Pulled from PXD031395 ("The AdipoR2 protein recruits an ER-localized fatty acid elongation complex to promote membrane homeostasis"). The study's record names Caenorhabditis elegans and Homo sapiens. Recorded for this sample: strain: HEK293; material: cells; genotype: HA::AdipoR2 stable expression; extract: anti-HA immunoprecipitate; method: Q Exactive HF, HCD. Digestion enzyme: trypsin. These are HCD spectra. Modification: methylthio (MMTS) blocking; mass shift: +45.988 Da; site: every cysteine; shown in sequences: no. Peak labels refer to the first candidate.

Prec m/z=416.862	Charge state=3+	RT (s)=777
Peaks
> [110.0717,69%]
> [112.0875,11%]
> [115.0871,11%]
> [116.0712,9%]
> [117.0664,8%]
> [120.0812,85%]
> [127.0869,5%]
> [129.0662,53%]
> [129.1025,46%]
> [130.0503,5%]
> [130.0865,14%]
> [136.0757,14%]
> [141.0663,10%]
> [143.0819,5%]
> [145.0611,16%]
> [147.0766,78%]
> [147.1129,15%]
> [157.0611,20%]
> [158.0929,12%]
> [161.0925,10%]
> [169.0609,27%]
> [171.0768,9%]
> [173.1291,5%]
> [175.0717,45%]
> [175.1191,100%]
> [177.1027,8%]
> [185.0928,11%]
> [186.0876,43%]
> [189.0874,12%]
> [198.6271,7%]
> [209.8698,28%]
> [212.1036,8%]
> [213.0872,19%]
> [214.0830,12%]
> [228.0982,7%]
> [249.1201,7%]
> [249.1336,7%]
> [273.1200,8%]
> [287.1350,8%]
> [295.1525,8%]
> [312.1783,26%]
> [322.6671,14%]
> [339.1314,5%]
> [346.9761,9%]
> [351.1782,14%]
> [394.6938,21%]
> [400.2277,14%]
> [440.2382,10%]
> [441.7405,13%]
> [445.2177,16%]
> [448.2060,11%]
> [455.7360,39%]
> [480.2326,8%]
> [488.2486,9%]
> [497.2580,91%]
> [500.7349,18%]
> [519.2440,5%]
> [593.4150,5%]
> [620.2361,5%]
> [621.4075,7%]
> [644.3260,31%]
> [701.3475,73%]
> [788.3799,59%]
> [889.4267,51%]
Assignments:
175.1191  y1+
497.2580  y4+
120.0812  immonium F
147.0766  a2+
701.3475  y6+
110.0717  immonium H
788.3799  y7+
889.4267  y8+
175.0717  b2+
186.0876  GQ internal
644.3260  y5+
312.1783  y2+
394.6938  y7++
157.0611  b2-H2O+
500.7349  y9-NH3++
445.2177  y8++
145.0611  SG internal
351.1782  y6++
322.6671  y5++
158.0929  y1-NH3+
189.0874  TS internal
214.0830  b3-H2O+
112.0875  immonium R-NH3
440.2382  y3+
161.0925  TS-CO internal
171.0768  TS-H2O internal
273.1200  SGQ internal
117.0664  SG-CO internal
295.1525  y2-NH3+
480.2326  y4-NH3+
287.1350  GQT internal
249.1336  y4++
Hits:
* SSGQTSGFGQHR	99%
Modifications: none
Bonds covered: 9 of 11
Source protein: Filaggrin-2 (FLG2, Q5D862)
Organism: Homo sapiens